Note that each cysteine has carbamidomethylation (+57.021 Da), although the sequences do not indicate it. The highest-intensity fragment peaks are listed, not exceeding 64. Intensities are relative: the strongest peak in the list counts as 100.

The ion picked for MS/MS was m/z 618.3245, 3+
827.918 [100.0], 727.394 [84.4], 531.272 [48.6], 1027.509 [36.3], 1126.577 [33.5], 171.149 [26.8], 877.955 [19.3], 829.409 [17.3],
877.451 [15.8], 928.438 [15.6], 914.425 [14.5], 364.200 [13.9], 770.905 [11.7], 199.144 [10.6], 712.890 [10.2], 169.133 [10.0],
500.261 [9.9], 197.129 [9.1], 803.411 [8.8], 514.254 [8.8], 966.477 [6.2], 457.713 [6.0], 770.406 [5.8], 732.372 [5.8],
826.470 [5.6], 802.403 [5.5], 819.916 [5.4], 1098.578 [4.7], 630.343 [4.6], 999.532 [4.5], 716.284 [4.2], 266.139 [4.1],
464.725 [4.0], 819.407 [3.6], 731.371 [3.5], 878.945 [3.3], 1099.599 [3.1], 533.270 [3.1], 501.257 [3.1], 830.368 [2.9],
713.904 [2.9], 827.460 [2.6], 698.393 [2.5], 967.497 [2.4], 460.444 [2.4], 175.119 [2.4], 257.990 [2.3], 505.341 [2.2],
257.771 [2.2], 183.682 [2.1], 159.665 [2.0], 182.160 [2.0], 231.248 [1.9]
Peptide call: VVN(+0.98)DAERELVPVPMQR
Estimated confidence: almost certain
PTMs: deamidation on N3
Molecular formula: C79H133N23O26S
Calculated monoisotopic mass: 1851.9513 Da
Precursor error: +0.2 ppm
Intensity explained: 78%
Bonds covered: 10 of 15
Protein match: cysteine-S-conjugate beta-lyase (patB, A0A0D8FX10)
Ion assignments:
m/z 175.119: y1
m/z 531.272: y4
m/z 266.139: y4++
m/z 630.343: y5
m/z 727.394: y6
m/z 364.200: y6++
m/z 826.470: y7
m/z 712.890: y12++
m/z 770.406: y13++
m/z 827.918: y14++
m/z 877.451: y15++
m/z 199.144: b2
m/z 914.425: b8
m/z 457.713: b8++
m/z 1027.509: b9
m/z 514.254: b9++
m/z 1126.577: b10
m/z 819.407: y14-NH3++
m/z 171.149: a2
m/z 1098.578: a10
m/z 169.133: int. VP-CO
m/z 197.129: int. VP
m/z 819.916: y14-NH3++ 13C
m/z 877.955: y15++ 13C

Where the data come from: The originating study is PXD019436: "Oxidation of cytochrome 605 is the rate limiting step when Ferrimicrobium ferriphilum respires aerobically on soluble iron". Organism: Ferrimicrobium acidiphilum DSM 19497. Conditions of this sample: strain: DSM 19497; material: cells. Protease: trypsin. For these measurements the instrument was Orbitrap Fusion and fragmentation was done by HCD.